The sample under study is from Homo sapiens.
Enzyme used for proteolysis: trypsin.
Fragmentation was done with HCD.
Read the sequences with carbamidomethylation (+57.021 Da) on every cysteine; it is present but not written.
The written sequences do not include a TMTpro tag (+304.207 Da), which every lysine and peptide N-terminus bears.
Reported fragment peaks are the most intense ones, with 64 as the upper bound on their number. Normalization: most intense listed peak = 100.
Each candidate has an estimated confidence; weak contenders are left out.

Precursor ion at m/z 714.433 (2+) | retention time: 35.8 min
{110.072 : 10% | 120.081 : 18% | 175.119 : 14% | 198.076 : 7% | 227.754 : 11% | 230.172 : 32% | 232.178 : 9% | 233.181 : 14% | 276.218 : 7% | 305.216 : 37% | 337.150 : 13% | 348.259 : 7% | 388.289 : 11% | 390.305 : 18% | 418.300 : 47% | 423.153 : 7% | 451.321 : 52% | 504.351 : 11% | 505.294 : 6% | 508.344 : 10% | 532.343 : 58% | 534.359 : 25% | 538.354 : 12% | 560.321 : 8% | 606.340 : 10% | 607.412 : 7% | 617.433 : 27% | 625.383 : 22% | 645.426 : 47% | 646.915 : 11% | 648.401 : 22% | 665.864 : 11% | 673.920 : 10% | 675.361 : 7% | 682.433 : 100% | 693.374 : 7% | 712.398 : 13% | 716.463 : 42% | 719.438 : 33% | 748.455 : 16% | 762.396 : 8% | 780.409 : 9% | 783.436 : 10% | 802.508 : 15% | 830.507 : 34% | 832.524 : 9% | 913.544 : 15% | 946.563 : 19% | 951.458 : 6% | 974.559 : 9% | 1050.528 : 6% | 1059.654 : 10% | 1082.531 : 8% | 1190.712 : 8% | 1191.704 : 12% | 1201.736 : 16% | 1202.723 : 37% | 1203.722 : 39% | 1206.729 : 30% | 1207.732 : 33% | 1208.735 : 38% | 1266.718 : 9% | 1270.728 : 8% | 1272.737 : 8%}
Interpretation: LNIANM[Oxidation]K
Assignment confidence: very high
Mods: oxidation on M6
Elemental formula: C50[13C]14H112N12[15N]4O17S
Calculated mass: 1426.8463 Da
Backbone bonds with an ion: 6 of 6
Protein: Adaptin ear-binding coat-associated protein 2 (NECAP2, Q9NVZ3)
Neutral mass: 1426.851 Da
Stretches of unproven order: none
Assignments:
{110.072 : 10% "?" | 120.081 : 18% "?" | 175.119 : 14% "?" | 198.076 : 7% "?" | 227.754 : 11% "?" | 230.172 : 32% "?" | 232.178 : 9% "?" | 233.181 : 14% "?" | 276.218 : 7% "?" | 305.216 : 37% "tag ion" | 337.150 : 13% "?" | 348.259 : 7% "?" | 388.289 : 11% "?" | 390.305 : 18% "a1" | 418.300 : 47% "b1" | 423.153 : 7% "?" | 451.321 : 52% "y1" | 504.351 : 11% "a2" | 505.294 : 6% "?" | 508.344 : 10% "?" | 532.343 : 58% "b2" | 534.359 : 25% "y2-CH4SO" | 538.354 : 12% "?" | 560.321 : 8% "?" | 606.340 : 10% "?" | 607.412 : 7% "?" | 617.433 : 27% "a3" | 625.383 : 22% "?" | 645.426 : 47% "b3" | 646.915 : 11% "?" | 648.401 : 22% "y3-CH4SO" | 665.864 : 11% "?" | 673.920 : 10% "?" | 675.361 : 7% "?" | 682.433 : 100% "p-CH4SO++" | 693.374 : 7% "?" | 712.398 : 13% "y3" | 716.463 : 42% "b4" | 719.438 : 33% "y4-CH4SO" | 748.455 : 16% "?" | 762.396 : 8% "?" | 780.409 : 9% "?" | 783.436 : 10% "y4" | 802.508 : 15% "a5" | 830.507 : 34% "b5" | 832.524 : 9% "y5-CH4SO" | 913.544 : 15% "b6-CH4SO" | 946.563 : 19% "y6-CH4SO" | 951.458 : 6% "?" | 974.559 : 9% "?" | 1050.528 : 6% "?" | 1059.654 : 10% "?" | 1082.531 : 8% "?" | 1190.712 : 8% "?" | 1191.704 : 12% "?" | 1201.736 : 16% "?" | 1202.723 : 37% "?" | 1203.722 : 39% "?" | 1206.729 : 30% "?" | 1207.732 : 33% "?" | 1208.735 : 38% "?" | 1266.718 : 9% "?" | 1270.728 : 8% "?" | 1272.737 : 8% "?"}